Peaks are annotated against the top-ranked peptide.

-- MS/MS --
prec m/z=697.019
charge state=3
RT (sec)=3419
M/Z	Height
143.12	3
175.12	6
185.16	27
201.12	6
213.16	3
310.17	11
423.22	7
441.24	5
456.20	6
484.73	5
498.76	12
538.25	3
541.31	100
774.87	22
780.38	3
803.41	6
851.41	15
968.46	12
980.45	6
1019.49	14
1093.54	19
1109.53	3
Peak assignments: 423.22: y3 +FEK, 538.25: y4 +D, 780.38: y6 +LE, 851.41: y7 +A, 980.45: y8 +E, 1093.54: y9 +L, 774.87: y13 2+, 213.16: b2 +LV, 541.31: b5 +GRD, 441.24: b8 2+ +PKN[Deamidated], 498.76: b9 2+ +N[Deamidated], 185.16: a2, 456.20: int(DPKN[Deamidated])
Potential peptides:
- LVGRDPKN[Deamidated]N[Deamidated]LEALEDFEK, probable
Modified residues: deamidation on N8 and deamidation on N9
Intensity explained: 78%
Cleavages seen: 9 of 17
From protein: Lipocalin-1 (LCN1, P31025)
Observed mass: 2088.035 Da

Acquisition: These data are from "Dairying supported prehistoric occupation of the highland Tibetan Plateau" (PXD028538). This sample is of Homo sapiens origin. Conditions of this sample: extract: SP3 protein extraction, tryptic peptides. For digestion, trypsin was used. Measurements were performed with Q Exactive as the instrument.